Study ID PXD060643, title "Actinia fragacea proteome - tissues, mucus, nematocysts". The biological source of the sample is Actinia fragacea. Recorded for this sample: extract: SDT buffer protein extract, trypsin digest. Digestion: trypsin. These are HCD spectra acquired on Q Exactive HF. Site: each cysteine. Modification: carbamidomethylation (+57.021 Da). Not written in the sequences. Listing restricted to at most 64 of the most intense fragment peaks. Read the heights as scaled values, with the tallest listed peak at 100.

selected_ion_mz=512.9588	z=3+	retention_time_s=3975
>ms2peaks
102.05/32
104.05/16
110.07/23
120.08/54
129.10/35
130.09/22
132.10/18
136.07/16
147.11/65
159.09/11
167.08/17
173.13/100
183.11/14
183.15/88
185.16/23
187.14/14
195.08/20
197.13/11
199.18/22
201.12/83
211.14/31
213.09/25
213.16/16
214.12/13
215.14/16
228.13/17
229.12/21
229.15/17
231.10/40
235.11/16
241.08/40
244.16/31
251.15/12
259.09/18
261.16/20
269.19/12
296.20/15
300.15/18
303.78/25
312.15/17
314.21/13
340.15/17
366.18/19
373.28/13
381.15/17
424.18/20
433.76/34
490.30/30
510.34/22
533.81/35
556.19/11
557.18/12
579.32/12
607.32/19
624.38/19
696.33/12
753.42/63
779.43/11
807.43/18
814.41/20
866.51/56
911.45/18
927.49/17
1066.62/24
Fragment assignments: 147.11 is y(1) | 753.42 is y(6) | 866.51 is y(7) | 241.08 is b(2)-H2O | 231.10 is a(2) | 533.81 is y(9)++ | 129.10 is y(1)-H2O | 433.76 is y(7)++ | 102.05 is a(1) | 490.30 is y(8)++ | 1066.62 is y(9) | 110.07 is immonium H | 510.34 is y(4) | 130.09 is y(1)-NH3 | 624.38 is y(5) | 259.09 is b(2) | 381.15 is internal ENH | 340.15 is b(3)-H2O | 296.20 is internal LSL-H2O | 187.14 is y(3)++ | 314.21 is internal LSL | 373.28 is y(3)
Proposed sequence: EEVLSLLENHLLK
Confidence in the match: 99%
PTMs: none
Mass error: -0.9 ppm
Explained intensity: 40%
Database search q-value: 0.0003
Source protein: 14-3-3-like protein 2 (LOC116301142, A0A6P8IGQ7)
Residues: 97-109
Stretches of unproven order: V3-L4